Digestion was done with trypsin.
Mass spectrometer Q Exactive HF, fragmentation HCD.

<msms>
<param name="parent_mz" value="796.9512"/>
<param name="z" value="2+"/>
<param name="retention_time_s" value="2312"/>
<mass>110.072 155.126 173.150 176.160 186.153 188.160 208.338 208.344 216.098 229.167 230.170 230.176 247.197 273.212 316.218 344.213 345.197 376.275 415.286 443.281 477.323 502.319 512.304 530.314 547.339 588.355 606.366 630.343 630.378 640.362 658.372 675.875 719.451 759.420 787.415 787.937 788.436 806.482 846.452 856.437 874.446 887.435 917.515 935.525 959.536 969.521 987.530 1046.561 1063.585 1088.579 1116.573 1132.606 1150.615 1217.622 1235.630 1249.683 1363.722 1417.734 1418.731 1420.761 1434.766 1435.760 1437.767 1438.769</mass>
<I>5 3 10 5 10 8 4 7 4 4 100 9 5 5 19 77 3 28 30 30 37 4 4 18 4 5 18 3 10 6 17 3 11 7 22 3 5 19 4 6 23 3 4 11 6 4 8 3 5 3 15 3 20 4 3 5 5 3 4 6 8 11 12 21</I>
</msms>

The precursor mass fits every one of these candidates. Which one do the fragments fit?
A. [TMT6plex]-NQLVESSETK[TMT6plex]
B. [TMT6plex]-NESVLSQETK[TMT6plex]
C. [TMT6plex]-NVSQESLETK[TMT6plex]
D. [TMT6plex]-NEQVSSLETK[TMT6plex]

C ([TMT6plex]-NVSQESLETK[TMT6plex]). How many b and y ions match? 8 for A, 8 for B, 18 for C and 12 for D.

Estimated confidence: 99%
Peaks accounted for:
216.098: int. SQ
230.170: whole tag
316.218: a1
344.213: b1
376.275: y1
415.286: a2
443.281: b2
477.323: y2
502.319: a3
512.304: b3-H2O
530.314: b3
588.355: y3-H2O
606.366: y3
630.378: a4
640.362: b4-H2O
658.372: b4
719.451: y4
759.420: a5
787.415: b5
787.937: precursor-H2O 2+
788.436: precursor-NH3 2+
806.482: y5
846.452: a6
856.437: b6-H2O
874.446: b6
917.515: y6-H2O
935.525: y6
959.536: a7
969.521: b7-H2O
987.530: b7
1046.561: y7-NH3
1063.585: y7
1088.579: a8
1116.573: b8
1132.606: y8-H2O
1150.615: y8
1217.622: b9
1249.683: y9